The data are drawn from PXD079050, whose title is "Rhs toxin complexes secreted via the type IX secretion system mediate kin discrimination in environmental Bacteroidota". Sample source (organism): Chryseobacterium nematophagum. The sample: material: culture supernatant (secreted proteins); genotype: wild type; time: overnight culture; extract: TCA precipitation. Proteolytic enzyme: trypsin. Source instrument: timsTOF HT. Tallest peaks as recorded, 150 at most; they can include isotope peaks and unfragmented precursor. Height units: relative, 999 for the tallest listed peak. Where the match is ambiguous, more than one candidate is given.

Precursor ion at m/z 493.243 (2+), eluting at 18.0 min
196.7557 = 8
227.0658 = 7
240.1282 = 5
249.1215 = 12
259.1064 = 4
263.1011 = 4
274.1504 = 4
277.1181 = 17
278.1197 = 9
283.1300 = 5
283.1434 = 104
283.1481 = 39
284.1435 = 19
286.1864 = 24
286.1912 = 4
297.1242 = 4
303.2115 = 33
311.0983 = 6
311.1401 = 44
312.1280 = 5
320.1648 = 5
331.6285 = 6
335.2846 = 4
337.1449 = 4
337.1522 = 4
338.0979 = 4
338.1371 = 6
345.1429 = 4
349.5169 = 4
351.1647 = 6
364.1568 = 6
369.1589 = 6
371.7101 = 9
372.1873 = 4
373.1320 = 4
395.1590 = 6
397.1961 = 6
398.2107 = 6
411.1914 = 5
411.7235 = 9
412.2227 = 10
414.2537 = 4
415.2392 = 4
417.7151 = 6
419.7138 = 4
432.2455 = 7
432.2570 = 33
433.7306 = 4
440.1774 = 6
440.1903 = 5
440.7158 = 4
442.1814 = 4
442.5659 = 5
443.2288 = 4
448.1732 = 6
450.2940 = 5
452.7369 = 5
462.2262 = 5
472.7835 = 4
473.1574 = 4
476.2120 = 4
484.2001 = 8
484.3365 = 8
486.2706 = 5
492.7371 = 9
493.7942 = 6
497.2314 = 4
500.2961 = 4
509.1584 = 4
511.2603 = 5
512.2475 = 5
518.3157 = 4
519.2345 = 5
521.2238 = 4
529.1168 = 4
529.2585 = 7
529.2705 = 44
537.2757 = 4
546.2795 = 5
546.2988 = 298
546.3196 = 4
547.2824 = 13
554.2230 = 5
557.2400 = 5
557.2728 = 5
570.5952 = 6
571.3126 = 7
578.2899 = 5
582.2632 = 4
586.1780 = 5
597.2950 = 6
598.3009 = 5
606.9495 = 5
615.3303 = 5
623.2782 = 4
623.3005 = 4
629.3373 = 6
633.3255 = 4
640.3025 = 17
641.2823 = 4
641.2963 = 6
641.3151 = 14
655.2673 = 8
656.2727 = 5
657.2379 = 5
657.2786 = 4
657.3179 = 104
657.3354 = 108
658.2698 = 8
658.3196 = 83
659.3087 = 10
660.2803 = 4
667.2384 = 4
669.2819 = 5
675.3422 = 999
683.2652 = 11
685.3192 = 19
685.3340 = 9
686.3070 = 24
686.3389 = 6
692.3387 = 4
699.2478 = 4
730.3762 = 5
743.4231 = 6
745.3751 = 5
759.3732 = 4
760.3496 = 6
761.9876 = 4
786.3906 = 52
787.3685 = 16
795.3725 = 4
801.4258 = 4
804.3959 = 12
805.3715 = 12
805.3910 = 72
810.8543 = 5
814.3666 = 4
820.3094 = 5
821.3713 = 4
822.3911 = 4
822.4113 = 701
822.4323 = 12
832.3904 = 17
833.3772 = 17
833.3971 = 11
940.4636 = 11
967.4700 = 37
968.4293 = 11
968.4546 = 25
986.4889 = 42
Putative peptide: YFENEKR
Chance of being right: 0.99
Backbone bonds with an ion: 5 of 6
Observed mass: 984.471 Da
Residues whose order the peaks leave open: K6-R7
Annotated peaks: internal FE-CO (249.1215), internal FE-H2O (259.1064), internal FE (277.1181), a2+ (283.1434), a2+ isotope (284.1435), y2-NH3+ (286.1864), y2+ (303.2115), b2+ (311.1401), internal NEK (372.1873), y3+ (432.2570), b3+ (440.1774), y4-NH3+ (529.2705), y4+ (546.2988), b4+ (554.2230), y5-H2O+ (657.3354), y5+ (675.3422), b5+ (683.2652), y6-H2O+ (804.3959), y6-NH3+ (805.3910), y6+ (822.4113)